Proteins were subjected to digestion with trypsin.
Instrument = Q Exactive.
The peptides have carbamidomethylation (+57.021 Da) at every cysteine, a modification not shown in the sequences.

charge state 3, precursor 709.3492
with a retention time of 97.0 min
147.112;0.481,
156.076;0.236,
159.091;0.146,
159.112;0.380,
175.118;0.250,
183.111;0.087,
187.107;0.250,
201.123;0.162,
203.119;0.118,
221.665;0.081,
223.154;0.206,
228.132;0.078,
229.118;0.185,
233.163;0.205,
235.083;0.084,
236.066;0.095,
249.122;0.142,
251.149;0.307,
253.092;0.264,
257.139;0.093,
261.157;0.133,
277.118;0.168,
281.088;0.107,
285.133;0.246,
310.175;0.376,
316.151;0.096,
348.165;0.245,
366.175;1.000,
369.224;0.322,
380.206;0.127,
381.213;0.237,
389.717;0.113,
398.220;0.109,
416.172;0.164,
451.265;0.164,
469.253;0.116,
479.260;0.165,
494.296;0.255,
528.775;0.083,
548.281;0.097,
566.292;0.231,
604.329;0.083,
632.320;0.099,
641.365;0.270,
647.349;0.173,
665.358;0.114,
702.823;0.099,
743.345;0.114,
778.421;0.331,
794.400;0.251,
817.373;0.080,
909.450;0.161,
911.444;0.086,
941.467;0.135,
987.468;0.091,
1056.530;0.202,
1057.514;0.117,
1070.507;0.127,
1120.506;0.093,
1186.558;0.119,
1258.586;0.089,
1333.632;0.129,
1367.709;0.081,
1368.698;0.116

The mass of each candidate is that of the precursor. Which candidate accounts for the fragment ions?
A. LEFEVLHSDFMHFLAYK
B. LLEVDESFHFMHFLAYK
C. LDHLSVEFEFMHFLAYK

(C)
b and y ions that find a matching peak: 13 for A, 12 for B and 19 for C.

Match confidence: 0.99
Fragment matches: y1 +K at 147.11, y2 +Y at 310.18, y3 +A at 381.21, y4 +L at 494.30, y5 +F at 641.37, y6 +H at 778.42, y6++ at 389.72, y7 +M at 909.45, y8 +F at 1056.53, y8++ at 528.78, b2 +LD at 229.12, b3 +H at 366.18, b4 +L at 479.26, b5 +S at 566.29, b6 +V at 665.36, b7 +E at 794.40, b8 +F at 941.47, b9 +E at 1070.51, b12++ +FMH at 743.35, b3-H2O at 348.17, b5-H2O at 548.28, b6-H2O at 647.35, a2 at 201.12, a4 at 451.27, int(SV-CO) at 159.11, int(SV) at 187.11, int(HL-CO) at 223.15, int(FL-CO) at 233.16, int(EF-CO) at 249.12, int(HL) at 251.15, int(DH) at 253.09, int(HF-CO) at 257.14, int(FL) at 261.16, int(EF) at 277.12, int(HF) at 285.13, int(SVE) at 316.15, int(HFL) at 398.22, int(FMH) at 416.17, int(HFLA) at 469.25